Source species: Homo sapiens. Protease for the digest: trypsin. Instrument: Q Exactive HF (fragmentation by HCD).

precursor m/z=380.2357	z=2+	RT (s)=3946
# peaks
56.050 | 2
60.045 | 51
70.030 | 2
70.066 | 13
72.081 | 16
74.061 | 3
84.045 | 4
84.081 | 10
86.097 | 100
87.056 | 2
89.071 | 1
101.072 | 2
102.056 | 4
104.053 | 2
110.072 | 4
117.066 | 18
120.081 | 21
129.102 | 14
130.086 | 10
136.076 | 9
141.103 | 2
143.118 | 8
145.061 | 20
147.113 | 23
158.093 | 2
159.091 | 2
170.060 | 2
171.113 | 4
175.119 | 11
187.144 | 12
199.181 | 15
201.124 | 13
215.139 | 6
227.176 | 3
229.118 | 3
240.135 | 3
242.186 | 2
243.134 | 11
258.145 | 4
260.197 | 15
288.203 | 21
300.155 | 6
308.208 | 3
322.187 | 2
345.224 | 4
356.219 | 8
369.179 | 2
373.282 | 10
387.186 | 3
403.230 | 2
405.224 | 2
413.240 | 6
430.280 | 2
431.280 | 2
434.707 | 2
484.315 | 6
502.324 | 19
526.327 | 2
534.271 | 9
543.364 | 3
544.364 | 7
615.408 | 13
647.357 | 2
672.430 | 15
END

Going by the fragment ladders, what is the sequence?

For the precursor at m/z 380.2357 in charge state 2+, the neutral mass is 758.457 Da.

y fragments, read from the C-terminus, starting with one water and one proton (19.018):
y1 147.113: +128.095 = K
y2 260.197: +113.084 = L/I
y3 373.282: +113.085 = L/I
y4 502.324: +129.042 = E
y5 615.408: +113.084 = L/I
y6 672.430: +57.022 = G
Gap between the last y ion and the whole peptide (MH+): 87.03 = S

The b series goes from the N-terminus, and its starting value is a proton (1.007):
b2 145.061: +144.054 = a gap (could be G + S, in either order)
b3 258.145: +113.084 = L/I
b4 387.186: +129.041 = E
Gap between the last b ion and the whole peptide (MH+, less water): 354.27 = a gap (residues unknown)

Result: SGLELLK, 758.454 Da (calculated). The mass differences alone cannot distinguish L from I.

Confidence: 99%
Peak identities: {"60.05": "a1", "84.05": "Imm-E-H2O", "84.08": "Imm-K-NH3", "86.10": "Imm-L/I", "102.06": "Imm-E", "117.07": "a2", "129.10": "y1-H2O", "130.09": "y1-NH3", "143.12": "int(GL-CO)", "145.06": "b2", "147.11": "y1", "171.11": "int(GL)", "199.18": "int(LL-CO)", "215.14": "int(LE-CO)", "227.18": "int(LL)", "240.14": "b3-H2O", "242.19": "y2-H2O", "243.13": "int(LE)", "258.15": "b3", "260.20": "y2", "300.16": "int(GLE)", "308.21": "y5++", "356.22": "int(LEL)", "369.18": "b4-H2O", "373.28": "y3", "387.19": "b4", "413.24": "int(GLEL)", "484.32": "y4-H2O", "502.32": "y4", "615.41": "y5", "672.43": "y6"}